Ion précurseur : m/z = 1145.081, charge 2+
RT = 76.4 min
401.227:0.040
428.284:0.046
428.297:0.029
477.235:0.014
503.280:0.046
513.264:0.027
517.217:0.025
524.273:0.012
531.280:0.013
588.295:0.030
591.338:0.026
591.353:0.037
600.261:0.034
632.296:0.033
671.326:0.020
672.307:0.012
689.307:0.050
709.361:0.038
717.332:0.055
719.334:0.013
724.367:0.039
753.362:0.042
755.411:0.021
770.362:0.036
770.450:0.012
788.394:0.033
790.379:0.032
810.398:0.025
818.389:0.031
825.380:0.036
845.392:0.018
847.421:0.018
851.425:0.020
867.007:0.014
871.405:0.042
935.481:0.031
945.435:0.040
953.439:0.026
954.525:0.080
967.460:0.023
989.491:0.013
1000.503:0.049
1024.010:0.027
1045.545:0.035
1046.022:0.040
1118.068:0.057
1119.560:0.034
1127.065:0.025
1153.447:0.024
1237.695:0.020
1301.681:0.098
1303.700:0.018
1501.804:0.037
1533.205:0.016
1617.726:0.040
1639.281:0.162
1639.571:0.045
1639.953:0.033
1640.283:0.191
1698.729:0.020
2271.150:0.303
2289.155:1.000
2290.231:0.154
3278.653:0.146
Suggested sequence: VTATGTGEATVTM[+15.9949]VSLYYALPK
Confidence: probable, 90%
Mods: oxidation on M13; Formula: C102H165N23O34S; Calculated monoisotopic mass: 2288.1610 Da; Matched intensity: 43%; Cleavages seen: 8 of 21; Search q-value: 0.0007; Precursor neutral mass: 2288.147 Da; Residues whose order the peaks leave open: V1-T6, T10-V11, T12-V14, S15-Y17, A19-K22
Assigned peaks: y4 (428.284) | a6 (503.280) | b6-H2O (513.264) | b6 (531.280) | b7 (588.295) | y5 (591.353) | b8 (717.332) | b9-H2O (770.362) | b9 (788.394) | y15++ (851.425) | b10-H2O (871.405) | y8 (954.525) | y19-H2O++ (1000.503) | y11 (1301.681) | y13 (1501.804) | precursor (2289.155)

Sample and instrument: Proteins were subjected to digestion with trypsin. Analysis was carried out on timsTOF Pro.